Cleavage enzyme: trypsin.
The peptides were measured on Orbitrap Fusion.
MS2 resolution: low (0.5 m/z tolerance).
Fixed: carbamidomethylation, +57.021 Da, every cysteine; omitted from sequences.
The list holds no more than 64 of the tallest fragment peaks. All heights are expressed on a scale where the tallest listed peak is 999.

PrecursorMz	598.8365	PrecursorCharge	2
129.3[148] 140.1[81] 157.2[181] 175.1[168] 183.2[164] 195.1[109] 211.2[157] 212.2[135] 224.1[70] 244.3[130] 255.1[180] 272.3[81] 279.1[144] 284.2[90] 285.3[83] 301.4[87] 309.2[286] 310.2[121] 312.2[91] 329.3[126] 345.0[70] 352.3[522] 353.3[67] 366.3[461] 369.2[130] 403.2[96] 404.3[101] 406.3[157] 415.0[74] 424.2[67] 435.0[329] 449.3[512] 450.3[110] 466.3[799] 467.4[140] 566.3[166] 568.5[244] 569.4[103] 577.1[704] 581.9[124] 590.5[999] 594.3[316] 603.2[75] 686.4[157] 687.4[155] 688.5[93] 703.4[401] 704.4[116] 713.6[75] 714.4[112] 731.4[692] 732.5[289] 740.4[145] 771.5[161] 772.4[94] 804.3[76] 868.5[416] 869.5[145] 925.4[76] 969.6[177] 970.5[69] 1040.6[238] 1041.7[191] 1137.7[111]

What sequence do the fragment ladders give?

Charge 2+ and m/z 598.8365 put the neutral mass of the precursor at 1195.658 Da.

Take water plus a proton (19.018) as the start and read the y series from the C-terminus:
y1 175.1: +156.1 = R
y2 272.3: +97.2 = P
y3 369.2: +96.9 = P
y4 466.3: +97.1 = P
y5 603.2: +136.9 = H
y7 771.5: +168.3 = tentatively A + P, order unknown
y8 868.5: +97.0 = P
y9 969.6: +101.1 = T
y10 1040.6: +71.0 = A
From: last y ion; to: whole peptide (MH+); difference: 156.1 = R

Starting from a proton (1.007), the b series reads from the N-terminus:
b(n) 329.3: +328.3 = a stretch that the mass alone does not identify
b(n) 594.3: +265.0 = tentatively H + K/Q, order unknown
b(n) 731.4: +137.1 = H
b(n) 925.4: +194.0 = tentatively G + H, or P + P, order unknown
From the last b ion to the whole peptide (MH+, less water): 253.3 = tentatively P + R, order unknown

These singly charged ions give only part of the sequence: RATP{168.3}HPPPR.

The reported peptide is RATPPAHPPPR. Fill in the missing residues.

PA accounts for the 168.3 gap (calc. 168.090).
Whole peptide: calculated 1195.657 Da, measured 1195.658.

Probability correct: 99%
Annotated peaks: 175.1 [y1+ +R], 272.3 [y2+ +P], 369.2 [y3+ +P], 466.3 [y4+ +P], 603.2 [y5+ +H], 771.5 [y7+ +PA], 868.5 [y8+ +P], 435.0 [y8++], 969.6 [y9+ +T], 1040.6 [y10+ +A], 329.3 [b3+ +RAT], 594.3 [b6+ +PPA], 731.4 [b7+ +H], 366.3 [b7++], 415.0 [b8++ +P], 925.4 [b9+ +P], 157.2 [y1-H2O+], 255.1 [y2-NH3+], 352.3 [y3-NH3+], 449.3 [y4-NH3+], 211.2 [b2-NH3+], 312.2 [b3-NH3+], 713.6 [b7-H2O+], 714.4 [b7-NH3+], 129.3 [a1+], 301.4 [a3+], 566.3 [a6+], 353.3 [y3-NH3+ iso1], 450.3 [y4-NH3+ iso1], 467.4 [y4+ iso1], 732.5 [b7+ iso1], 772.4 [y7+ iso1], 869.5 [y8+ iso1], 970.5 [y9+ iso1], 1041.7 [y10+ iso1]